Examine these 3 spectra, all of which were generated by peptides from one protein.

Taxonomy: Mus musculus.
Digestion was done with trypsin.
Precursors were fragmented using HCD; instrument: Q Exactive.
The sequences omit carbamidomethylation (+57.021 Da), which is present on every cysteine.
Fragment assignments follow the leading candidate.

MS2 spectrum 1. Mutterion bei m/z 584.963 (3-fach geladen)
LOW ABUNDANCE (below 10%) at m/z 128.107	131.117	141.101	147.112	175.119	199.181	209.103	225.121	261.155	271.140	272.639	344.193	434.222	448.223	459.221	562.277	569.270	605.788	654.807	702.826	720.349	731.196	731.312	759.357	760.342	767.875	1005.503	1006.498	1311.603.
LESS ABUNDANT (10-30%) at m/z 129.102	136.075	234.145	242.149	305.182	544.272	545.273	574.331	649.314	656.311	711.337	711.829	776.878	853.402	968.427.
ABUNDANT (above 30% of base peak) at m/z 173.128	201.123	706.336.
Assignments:
y1: 147.112
y2: 234.145
y3: 305.182
y4: 434.222
y5: 562.277
y6: 649.314
y7: 706.336
y8: 853.402
y9: 968.427
y10++: 605.788
y11: 1311.603
y11++: 656.311
y12++: 720.349
y13++: 776.878
b2: 201.123
y1-H2O: 129.102
y4-NH3++: 209.103
y5-H2O: 544.272
y5-H2O++: 272.639
y12-H2O++: 711.337
y12-NH3++: 711.829
y13-H2O++: 767.875
a2: 173.128
int IQ: 242.149
int TK[+114.0429]: 344.193
int TK[+114.0429]D: 459.221
Best match: SLIQTK[+114.0429]DFGSQEASK
Confidence: 0.99
Other possibilities: -

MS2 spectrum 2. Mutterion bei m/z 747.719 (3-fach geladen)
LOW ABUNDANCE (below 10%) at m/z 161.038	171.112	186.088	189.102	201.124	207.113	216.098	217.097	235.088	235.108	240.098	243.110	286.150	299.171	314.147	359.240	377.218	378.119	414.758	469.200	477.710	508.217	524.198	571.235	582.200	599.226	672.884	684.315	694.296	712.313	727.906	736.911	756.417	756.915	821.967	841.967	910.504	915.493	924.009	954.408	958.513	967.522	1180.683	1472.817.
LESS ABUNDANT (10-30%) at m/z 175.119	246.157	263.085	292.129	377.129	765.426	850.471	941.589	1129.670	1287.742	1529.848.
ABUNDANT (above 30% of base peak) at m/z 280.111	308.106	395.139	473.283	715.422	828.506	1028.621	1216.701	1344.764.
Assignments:
y1: 175.119
y2: 246.157
y3: 359.240
y4: 473.283
y5: 715.422
y6: 828.506
y6++: 414.758
y7: 941.589
y8: 1028.621
y9: 1129.670
y10: 1216.701
y11: 1287.742
y12: 1344.764
y12++: 672.884
y13: 1472.817
y13++: 736.911
y14: 1529.848
y14++: 765.426
y15++: 821.967
y16++: 850.471
y17++: 924.009
y18++: 967.522
b2: 308.106
b3: 395.139
b5: 599.226
b6: 712.313
b9: 954.408
y13-H2O++: 727.906
y14-H2O++: 756.417
y14-NH3++: 756.915
y16-NH3++: 841.967
y17-NH3++: 915.493
y18-H2O++: 958.513
b3-H2O: 377.129
b4-H2O: 524.198
b6-H2O: 694.296
a2: 280.111
a5: 571.235
a6: 684.315
int GI: 171.112
int GQ: 186.088
int SL: 201.124
int FS-CO: 207.113
int GAS: 216.098
int FS-H2O: 217.097
int FS: 235.108
int GQG: 243.110
int SFG: 292.129
int IGQ: 299.171
int GQGA: 314.147
Best match: CFSFGIGQGASTSLIK[+114.0429]NIAR
Confidence: 0.99
Other possibilities: -

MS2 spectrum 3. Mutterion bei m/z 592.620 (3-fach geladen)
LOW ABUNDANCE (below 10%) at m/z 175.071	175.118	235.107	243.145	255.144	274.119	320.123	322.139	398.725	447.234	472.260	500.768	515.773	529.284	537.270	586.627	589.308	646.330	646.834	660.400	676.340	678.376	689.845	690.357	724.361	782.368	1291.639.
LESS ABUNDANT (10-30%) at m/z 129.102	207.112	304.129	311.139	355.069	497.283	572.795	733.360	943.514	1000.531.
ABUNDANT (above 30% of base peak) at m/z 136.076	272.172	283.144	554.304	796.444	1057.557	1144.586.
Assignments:
y1: 175.118
y2: 272.172
y4: 497.283
y5: 554.304
y6: 796.444
y6++: 398.725
y7: 943.514
y7++: 472.260
y8: 1000.531
y8++: 500.768
y9: 1057.557
y9++: 529.284
y10: 1144.586
y10++: 572.795
y11: 1291.639
y11++: 646.330
y12++: 689.845
y13++: 733.360
b2: 311.139
y2-NH3: 255.144
y5-NH3: 537.270
y13-H2O++: 724.361
a2: 283.144
int SS: 175.071
int SF-CO: 207.112
int SF: 235.107
int SSF-H2O: 304.129
int SSF: 322.139
int GFK[+114.0429]: 447.234
imm Y: 136.076
y11++ isotope: 646.834
Best match: FYSSFSGGFK[+114.0429]GPQPR
Confidence: 0.99
Other possibilities: -

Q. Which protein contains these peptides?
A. von Willebrand factor A domain-containing protein 5A (Vwa5a, Q99KC8).

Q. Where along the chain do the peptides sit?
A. CFSFGIGQGASTSLIKNIAR (416-435), SLIQTKDFGSQEASK (552-566), FYSSFSGGFKGPQPR (621-635).

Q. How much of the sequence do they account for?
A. Together they cover 50 out of 793 residues (6%).